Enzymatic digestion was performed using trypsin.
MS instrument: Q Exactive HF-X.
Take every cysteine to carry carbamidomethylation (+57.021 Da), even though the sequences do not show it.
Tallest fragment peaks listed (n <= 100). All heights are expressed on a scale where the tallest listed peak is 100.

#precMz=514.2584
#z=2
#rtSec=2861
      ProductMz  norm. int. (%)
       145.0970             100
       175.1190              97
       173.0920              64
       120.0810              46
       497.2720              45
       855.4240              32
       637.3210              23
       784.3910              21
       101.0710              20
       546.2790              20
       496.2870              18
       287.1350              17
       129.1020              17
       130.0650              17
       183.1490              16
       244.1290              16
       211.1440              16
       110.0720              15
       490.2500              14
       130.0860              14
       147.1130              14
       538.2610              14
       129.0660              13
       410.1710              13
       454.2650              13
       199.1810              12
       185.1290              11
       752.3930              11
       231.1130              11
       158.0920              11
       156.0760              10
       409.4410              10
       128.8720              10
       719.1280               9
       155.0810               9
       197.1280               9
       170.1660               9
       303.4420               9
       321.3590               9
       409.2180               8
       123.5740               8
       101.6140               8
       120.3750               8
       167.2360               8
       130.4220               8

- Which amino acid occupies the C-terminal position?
  K, lysine.

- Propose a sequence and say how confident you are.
    TAAFFDLDK - near certain, 99%

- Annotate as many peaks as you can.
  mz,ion
147.1130,y1
490.2500,y4
637.3210,y5
784.3910,y6
855.4240,y7
173.0920,b2
244.1290,b3
538.2610,b5
129.1020,y1-H2O
130.0860,y1-NH3
155.0810,b2-H2O
145.0970,a2
410.1710,int FFD
120.0810,immonium F

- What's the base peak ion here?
  The ion observed at m/z 145.0970 is a2. It represents the first 2 residues (TA), charge 1+, minus CO.

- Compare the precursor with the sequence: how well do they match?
  Compared with the calculated m/z (514.2584), the error amounts to 0.0 ppm.

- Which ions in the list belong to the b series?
  b2, b3 and b5.